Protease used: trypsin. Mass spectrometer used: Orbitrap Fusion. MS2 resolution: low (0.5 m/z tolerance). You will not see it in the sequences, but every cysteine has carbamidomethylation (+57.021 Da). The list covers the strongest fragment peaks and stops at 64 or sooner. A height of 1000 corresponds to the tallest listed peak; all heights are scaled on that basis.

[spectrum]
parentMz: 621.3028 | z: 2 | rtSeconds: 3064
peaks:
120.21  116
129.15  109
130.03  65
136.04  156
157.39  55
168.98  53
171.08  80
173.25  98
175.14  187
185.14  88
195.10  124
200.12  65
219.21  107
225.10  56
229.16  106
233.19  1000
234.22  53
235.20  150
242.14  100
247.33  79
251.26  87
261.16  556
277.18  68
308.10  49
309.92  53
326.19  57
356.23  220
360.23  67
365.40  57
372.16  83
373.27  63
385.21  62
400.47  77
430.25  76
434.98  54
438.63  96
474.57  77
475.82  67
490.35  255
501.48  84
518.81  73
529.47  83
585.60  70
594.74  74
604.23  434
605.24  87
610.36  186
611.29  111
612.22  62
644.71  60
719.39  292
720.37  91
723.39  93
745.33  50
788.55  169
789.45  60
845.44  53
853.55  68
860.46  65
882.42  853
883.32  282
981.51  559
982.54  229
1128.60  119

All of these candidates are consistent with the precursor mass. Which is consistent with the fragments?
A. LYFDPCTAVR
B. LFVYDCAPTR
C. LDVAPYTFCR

B, i.e. LFVYDCAPTR. Compare the matched b and y ions: 3 for A, 9 for B and 4 for C.

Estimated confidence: firm, 99%
Peak identities:
  120.21 immonium F
  136.04 immonium Y
  175.14 y1
  233.19 a2
  261.16 b2
  356.23 y3-NH3
  360.23 b3
  373.27 y3
  604.23 y5
  605.24 y5 isotope
  610.36 a5
  719.39 y6
  720.37 y6 isotope
  882.42 y7
  883.32 y7 isotope
  981.51 y8
  982.54 y8 isotope
  1128.60 y9